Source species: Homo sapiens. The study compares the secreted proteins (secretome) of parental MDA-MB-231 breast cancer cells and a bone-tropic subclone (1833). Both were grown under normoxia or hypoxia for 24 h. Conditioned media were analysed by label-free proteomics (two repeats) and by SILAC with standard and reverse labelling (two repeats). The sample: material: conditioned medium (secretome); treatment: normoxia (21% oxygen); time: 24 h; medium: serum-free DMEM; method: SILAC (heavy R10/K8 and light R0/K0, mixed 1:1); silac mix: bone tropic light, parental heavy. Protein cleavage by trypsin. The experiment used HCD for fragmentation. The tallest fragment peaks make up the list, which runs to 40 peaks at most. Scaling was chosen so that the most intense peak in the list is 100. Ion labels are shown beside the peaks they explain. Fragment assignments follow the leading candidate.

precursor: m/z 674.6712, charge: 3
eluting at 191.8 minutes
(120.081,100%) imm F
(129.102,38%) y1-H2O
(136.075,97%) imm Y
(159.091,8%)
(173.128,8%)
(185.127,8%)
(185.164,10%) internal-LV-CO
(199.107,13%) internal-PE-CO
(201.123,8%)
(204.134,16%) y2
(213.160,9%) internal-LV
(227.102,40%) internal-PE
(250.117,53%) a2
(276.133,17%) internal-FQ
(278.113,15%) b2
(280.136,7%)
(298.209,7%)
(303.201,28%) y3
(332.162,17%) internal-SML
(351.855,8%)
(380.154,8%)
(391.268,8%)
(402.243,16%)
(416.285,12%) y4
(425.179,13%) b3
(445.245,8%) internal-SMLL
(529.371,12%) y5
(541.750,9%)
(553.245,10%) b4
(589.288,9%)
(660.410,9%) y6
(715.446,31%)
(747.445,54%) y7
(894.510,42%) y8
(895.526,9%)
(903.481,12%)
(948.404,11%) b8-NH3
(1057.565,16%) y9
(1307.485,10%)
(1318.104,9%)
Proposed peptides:
1) NYFQVSPEYFSMLLVGK | 0.99
Mods: none; Molecular formula: C96H140N20O26S; Cleavages seen: 11 of 16; Source protein: Coiled-coil domain-containing protein 80 (CCDC80, Q76M96); Protein positions: 855-871; Species: Homo sapiens; Neutral mass: 2020.992 Da